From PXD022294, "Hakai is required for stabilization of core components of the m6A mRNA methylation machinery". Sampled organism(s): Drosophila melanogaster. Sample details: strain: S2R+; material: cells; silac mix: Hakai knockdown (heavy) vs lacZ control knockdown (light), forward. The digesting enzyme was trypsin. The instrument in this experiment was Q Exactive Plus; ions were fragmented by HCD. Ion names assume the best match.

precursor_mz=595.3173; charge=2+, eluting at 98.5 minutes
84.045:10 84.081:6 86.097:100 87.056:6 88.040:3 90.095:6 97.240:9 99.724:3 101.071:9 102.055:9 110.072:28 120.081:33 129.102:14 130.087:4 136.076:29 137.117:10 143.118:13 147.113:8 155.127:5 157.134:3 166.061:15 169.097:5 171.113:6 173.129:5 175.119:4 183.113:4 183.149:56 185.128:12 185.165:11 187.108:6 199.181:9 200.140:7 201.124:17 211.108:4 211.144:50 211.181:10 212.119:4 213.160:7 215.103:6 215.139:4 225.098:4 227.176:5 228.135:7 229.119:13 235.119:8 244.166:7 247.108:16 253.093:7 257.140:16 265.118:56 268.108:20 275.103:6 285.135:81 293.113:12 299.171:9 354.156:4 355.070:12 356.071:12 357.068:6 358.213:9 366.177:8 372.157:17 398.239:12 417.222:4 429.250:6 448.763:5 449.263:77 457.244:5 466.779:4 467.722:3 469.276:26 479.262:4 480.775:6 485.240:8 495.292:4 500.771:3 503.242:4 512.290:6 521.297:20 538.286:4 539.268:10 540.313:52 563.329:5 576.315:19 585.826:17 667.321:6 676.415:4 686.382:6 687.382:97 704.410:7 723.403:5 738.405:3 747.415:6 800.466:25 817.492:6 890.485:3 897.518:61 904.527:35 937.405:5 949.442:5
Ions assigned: 185.128 [y1 +R(+10)], 299.171 [y2 +N], 398.239 [y3 +V], 469.276 [y4 +A], 540.313 [y5 +A], 687.382 [y6 +F], 800.466 [y7 +L], 897.518 [y8 +P], 449.263 [y8^2+], 293.113 [b2 +EY], 275.103 [b2-H2O], 372.157 [b3-H2O], 485.240 [b4-H2O], 102.055 [a1], 265.118 [a2], 143.118 [internal AV-CO], 171.113 [internal AV], 183.149 [internal PL-CO], 211.144 [internal PL], 358.213 [internal PLF], 429.250 [internal PLFA], 84.045 [E-H2O immonium], 86.097 [L/I immonium], 87.056 [N immonium], 120.081 [F immonium], 136.076 [Y immonium]
Likeliest peptide: EYPLFAAVNR(+10) - 99%
PTMs: a heavy SILAC label on R10; Formula: C49[13C]6H82N10[15N]4O15; Monoisotopic mass: 1188.6167 Da; Error: +2.8 ppm; Source protein: Dipeptidase B, isoform A (Dip-B, Q9VFQ9); Residues: 215-224; Species: Drosophila melanogaster; Measured neutral mass: 1188.620 Da